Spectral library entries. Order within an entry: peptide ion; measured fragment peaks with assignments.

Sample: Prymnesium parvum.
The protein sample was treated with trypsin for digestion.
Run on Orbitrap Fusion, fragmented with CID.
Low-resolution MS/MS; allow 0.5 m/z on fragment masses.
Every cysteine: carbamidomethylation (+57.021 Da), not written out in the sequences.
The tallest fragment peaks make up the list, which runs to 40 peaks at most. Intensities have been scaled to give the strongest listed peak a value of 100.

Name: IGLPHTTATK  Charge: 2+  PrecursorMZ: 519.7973
171.12 7 b_2
235.18 4
239.16 11
244.14 10
282.11 5
284.21 17 b_3
306.22 6
329.65 5 y_6(2+)
369.23 9 y_7-18(2+)
370.71 32
378.21 62 y_7(2+)
378.73 20
406.25 27
406.78 11
420.24 5 y_4
431.23 6
434.71 22 y_8(2+)
435.24 15
456.26 12
463.32 14 y_9(2+)
463.80 6
487.79 4
488.31 4
501.74 6
502.26 16
503.30 7
504.12 11
505.29 8
508.31 7
510.70 35
511.24 56 p-18(2+)
511.87 4
513.92 5
658.44 6 y_6
737.47 5 y_7-18
740.39 7
755.47 100 y_7
756.44 35 y_7 iso1
811.44 4
892.60 4 b_9
Match confidence: 0.99